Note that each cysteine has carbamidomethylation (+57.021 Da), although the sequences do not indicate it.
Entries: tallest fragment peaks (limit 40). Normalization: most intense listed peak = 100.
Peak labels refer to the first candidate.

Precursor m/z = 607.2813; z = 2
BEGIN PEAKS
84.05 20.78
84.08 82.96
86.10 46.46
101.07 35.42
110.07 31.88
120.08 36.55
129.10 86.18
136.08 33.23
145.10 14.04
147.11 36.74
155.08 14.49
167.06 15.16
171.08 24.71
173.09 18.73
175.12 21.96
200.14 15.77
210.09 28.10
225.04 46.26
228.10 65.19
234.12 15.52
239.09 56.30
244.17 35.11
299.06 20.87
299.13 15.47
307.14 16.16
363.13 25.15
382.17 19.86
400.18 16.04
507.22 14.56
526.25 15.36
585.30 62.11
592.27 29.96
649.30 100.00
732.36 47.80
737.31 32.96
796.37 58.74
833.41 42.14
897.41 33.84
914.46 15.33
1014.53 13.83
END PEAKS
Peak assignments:
ion	m/z
y1	147.11
y2	244.17
y6	592.27
y7	649.30
y8	796.37
y9	897.41
y1-H2O	129.10
y7-CH4SO	585.30
y8-CH4SO	732.36
y9-CH4SO	833.41
y11-H2O(2+)	526.25
b3-H2O	228.10
b4-H2O	299.13
b5-H2O	400.18
imm. K-NH3	84.08
imm. F	120.08
Peptide: GSTATFGGGSM[Oxidation]PK
Confidence in the match: confident, 99%
Competing matches: none
Chemical formula: C50H80N14O19S | Calculated monoisotopic mass: 1212.5445 Da | Mass error: +2.9 ppm | Intensity explained: 56% | Cleavages seen: 6 of 12 | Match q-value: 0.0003 | From protein: Protein disulfide-isomerase A6 (PDIA6, A0A671WDS1) | Protein positions: 398-410 | Taxon: Sparus aurata

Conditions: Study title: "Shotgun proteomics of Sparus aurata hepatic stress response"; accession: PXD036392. The specimen is from Sparus aurata. Recorded for this sample: material: liver; trial: net handling; time: 45 days. Cleaved with trypsin. The instrument used was Q Exactive.